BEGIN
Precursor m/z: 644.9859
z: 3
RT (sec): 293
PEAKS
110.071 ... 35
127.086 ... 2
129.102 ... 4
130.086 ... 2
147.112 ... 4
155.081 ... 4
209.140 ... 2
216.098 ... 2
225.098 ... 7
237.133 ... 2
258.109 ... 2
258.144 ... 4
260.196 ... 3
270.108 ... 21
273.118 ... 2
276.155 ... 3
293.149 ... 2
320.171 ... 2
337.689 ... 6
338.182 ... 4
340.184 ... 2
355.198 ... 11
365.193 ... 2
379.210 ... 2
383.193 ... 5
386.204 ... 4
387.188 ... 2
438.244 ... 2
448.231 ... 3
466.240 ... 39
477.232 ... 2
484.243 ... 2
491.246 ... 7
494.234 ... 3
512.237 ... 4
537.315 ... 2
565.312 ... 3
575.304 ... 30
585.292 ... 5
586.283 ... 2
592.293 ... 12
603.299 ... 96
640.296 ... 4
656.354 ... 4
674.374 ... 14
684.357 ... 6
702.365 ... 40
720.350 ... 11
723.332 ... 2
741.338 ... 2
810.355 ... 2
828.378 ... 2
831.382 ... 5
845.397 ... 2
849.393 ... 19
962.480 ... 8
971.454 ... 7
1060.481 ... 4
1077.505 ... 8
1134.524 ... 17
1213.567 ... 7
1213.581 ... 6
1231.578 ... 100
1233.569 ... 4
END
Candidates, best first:
1. HSIQHVPGDIEQTSQEK (prob. 0.99)
Modified residues: none
Elemental formula: C81H129N25O30
Precursor error: +1.1 ppm
Explained intensity: 89%
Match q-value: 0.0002
Ions assigned:
imm H 110.071
PG-CO internal 127.086
y1-H2O 129.102
y1-NH3 130.086
y1 147.112
PG internal 155.081
HV-CO internal 209.140
SQ internal 216.098
b2 225.098
HV internal 237.133
EQ internal 258.109
y2-H2O 258.144
PGD internal 270.108
y2 276.155
b5-H2O++ 293.149
b3-H2O 320.171
b3 338.182
QHV internal 365.193
IQH internal 379.210
PGDI internal 383.193
y3-H2O 386.204
y3-NH3 387.188
a4 438.244
b4-H2O 448.231
b4 466.240
b9-H2O++ 477.232
y4 491.246
PGDIE internal 512.237
a5 575.304
b5-H2O 585.292
y5 592.293
b5 603.299
PGDIEQ internal 640.296
a6 674.374
b6-H2O 684.357
b6 702.365
y6 720.350
y7-H2O 831.382
y7 849.393
y8 962.480
y9-NH3 1060.481
y9 1077.505
y10 1134.524
y11-H2O 1213.567
y11 1231.578

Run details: Enzyme: trypsin. The peptides were measured on Orbitrap Fusion Lumos.